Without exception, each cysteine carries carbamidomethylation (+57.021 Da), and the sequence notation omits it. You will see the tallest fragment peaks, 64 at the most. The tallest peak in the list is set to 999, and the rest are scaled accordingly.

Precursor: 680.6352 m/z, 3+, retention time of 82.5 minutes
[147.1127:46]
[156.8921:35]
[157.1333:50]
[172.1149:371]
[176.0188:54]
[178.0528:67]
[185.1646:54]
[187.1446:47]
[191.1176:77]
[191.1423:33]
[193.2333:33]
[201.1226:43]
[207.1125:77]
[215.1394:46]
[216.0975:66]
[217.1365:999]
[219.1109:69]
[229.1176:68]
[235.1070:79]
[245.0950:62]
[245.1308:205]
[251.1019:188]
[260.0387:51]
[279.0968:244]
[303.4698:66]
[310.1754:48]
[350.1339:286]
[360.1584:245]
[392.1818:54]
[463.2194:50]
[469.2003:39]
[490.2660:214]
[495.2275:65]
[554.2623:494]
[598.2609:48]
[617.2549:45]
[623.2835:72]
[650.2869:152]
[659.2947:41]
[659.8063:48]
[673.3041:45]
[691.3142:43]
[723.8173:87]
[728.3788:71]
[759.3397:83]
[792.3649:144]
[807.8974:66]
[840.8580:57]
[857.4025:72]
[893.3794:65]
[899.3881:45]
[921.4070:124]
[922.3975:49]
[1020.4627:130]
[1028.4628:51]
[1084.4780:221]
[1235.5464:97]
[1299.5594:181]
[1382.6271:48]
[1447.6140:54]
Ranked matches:
1) MLDYAFSQYETHPM[+15.9949]YK, 99%
PTMs: oxidation on M14
Theoretical neutral mass: 2038.8805 Da
Error: +1.6 ppm
Protein: serine-type D-Ala-D-Ala carboxypeptidase (BATR1942_10020, A0ABM5LYH5)
Order not fixed by the main ion series: M1-L2, S7-Q8, P13-M14
Peak annotations: 147.11: y1+, 310.18: y2+, 554.26: y4+, 691.31: y5+, 792.36: y6+, 921.41: y7+, 1084.48: y8+, 1299.56: y10+, 650.29: y10++, 723.82: y11++, 759.34: y12++, 840.86: y13++, 245.13: b2+, 360.16: b3+, 490.27: y4-CH4SO+, 598.26: y9-NH3++, 1382.63: y11-CH4SO+, 217.14: a2+, 659.29: precursor-CH4SO+++, 191.12: int. AF-CO, 201.12: int. LD-CO, 207.11: int. YA-CO, 216.10: int. SQ, 219.11: int. AF, 229.12: int. LD, 235.11: int. YA, 245.10: int. PM[+15.9949], 251.10: int. DY-CO, 279.10: int. DY, 350.13: int. DYA, 392.18: int. LDY, 463.22: int. LDYA

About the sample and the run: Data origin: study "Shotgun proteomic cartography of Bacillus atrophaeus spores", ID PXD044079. The sample analysed here came from Bacillus atrophaeus ATCC 9372. The peptides come from proteins digested with trypsin. Which instrument? Q Exactive HF.